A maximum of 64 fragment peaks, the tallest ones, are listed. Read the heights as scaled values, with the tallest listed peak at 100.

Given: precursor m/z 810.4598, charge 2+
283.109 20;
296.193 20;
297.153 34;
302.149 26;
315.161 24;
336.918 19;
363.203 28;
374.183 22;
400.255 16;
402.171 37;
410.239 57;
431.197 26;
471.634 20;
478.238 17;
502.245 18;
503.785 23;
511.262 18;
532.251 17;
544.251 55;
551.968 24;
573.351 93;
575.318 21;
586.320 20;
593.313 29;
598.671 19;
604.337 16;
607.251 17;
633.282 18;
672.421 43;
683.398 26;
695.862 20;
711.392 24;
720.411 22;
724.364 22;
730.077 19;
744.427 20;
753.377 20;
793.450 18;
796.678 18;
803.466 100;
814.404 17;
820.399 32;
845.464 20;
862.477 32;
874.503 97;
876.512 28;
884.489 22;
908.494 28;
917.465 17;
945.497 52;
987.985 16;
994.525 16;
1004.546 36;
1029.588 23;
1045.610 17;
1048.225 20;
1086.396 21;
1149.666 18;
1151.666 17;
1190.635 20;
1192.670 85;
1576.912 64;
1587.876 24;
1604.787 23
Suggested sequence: NVTIFK(carb)AMVAEIIK (good, 90%)
Mass error: -4.1 ppm
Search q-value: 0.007
Neutral mass: 1618.905 Da
Order taken from the database: N1-T3, A10-K14
Annotated peaks: 803.466 is y7+, 874.503 is y8+, 573.351 is y5+, 1192.670 is y10+, 410.239 is b4-H2O+, 672.421 is y6+, 297.153 is b3-H2O+, 431.197 is internal MVAE, 315.161 is b3+, 374.183 is internal K(carb)AM, 575.318 is b5+, 744.427 is y13-H2O++, 1045.610 is y9+

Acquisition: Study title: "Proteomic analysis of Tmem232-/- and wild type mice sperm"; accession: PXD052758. Species: Mus musculus. The sample: material: sperm from caudal epididymis; time: 8 weeks old; multiplexed genotypes: Tmem232 knockout and wild type. Protease for the digest: trypsin. The instrument used was timsTOF Pro. Processing: isotope clusters collapsed and converted to charge 1; other peaks left as measured.